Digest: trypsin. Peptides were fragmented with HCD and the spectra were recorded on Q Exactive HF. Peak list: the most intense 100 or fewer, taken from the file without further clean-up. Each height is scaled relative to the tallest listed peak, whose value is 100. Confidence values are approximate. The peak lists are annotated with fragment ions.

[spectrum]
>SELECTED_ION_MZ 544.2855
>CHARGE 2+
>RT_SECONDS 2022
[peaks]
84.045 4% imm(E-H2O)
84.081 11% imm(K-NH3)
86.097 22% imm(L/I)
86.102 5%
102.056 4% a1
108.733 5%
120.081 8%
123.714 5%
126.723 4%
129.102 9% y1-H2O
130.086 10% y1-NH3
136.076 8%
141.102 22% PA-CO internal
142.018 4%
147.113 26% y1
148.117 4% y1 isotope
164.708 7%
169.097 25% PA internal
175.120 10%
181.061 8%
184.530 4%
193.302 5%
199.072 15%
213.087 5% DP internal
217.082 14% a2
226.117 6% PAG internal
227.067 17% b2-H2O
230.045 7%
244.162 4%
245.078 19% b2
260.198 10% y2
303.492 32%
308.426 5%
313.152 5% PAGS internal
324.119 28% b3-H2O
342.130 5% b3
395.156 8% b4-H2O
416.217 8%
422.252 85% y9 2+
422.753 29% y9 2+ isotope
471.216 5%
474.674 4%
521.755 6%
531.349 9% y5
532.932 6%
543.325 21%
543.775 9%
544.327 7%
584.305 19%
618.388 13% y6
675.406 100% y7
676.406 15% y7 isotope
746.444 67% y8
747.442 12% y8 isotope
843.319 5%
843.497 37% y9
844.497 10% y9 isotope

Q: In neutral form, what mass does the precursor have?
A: The value is 1086.556 Da, the product of (m/z − 1.00728) and 2.

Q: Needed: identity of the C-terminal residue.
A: Lysine, written K.

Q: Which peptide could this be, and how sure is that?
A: EDPAGSSALIK
Confidence: 99%

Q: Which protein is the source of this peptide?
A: RE04643p (CG5290, Q5U160), residues 643 to 653; it is shared, with other genes numbering 1.

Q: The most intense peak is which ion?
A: At m/z 675.406 the ion is y7, which denotes the last 7 residues (GSSALIK), charge 1+.

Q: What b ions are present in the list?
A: b2 and b3.